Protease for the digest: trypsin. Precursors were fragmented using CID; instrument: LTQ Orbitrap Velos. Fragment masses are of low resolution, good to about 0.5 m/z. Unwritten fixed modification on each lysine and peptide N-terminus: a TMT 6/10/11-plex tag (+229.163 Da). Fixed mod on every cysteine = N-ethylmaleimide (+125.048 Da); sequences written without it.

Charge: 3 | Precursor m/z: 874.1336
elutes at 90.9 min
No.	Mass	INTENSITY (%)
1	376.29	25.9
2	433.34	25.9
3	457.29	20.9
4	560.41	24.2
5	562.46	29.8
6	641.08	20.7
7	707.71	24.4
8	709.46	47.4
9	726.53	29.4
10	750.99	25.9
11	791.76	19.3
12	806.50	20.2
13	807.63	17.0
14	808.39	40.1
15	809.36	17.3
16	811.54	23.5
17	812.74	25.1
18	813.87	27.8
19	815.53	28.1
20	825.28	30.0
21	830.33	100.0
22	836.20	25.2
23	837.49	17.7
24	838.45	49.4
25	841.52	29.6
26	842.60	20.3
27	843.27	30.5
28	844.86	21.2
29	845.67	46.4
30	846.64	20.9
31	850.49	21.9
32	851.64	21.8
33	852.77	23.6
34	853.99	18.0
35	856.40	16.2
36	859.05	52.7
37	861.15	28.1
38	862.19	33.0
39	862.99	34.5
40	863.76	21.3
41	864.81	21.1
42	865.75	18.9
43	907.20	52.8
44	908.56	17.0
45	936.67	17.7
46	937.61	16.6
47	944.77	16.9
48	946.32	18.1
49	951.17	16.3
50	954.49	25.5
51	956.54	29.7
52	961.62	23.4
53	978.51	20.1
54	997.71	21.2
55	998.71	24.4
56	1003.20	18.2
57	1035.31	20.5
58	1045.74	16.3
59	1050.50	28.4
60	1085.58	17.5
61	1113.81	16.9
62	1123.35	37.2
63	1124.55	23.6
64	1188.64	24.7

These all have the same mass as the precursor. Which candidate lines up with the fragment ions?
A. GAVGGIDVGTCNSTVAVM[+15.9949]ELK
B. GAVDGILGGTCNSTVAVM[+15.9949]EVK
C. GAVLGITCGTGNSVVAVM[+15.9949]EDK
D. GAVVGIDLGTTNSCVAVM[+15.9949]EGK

Answer: D
Matched b and y ion counts: 4 for A, 4 for B, 6 for C and 10 for D.

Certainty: near certain, 99%
Annotated peaks: 376.29: y1 | 433.34: y2 | 562.46: y3 | 709.46: y4 | 808.39: y5 | 978.51: y7 | 457.29: b3 | 726.53: b6 | 841.52: b7 | 907.20: b16^2+ | 956.54: b17^2+ | 1123.35: b20^2+ | 1188.64: y8-H2O | 1085.58: b19-H2O^2+ | 809.36: y5 iso1 | 842.60: b7 iso1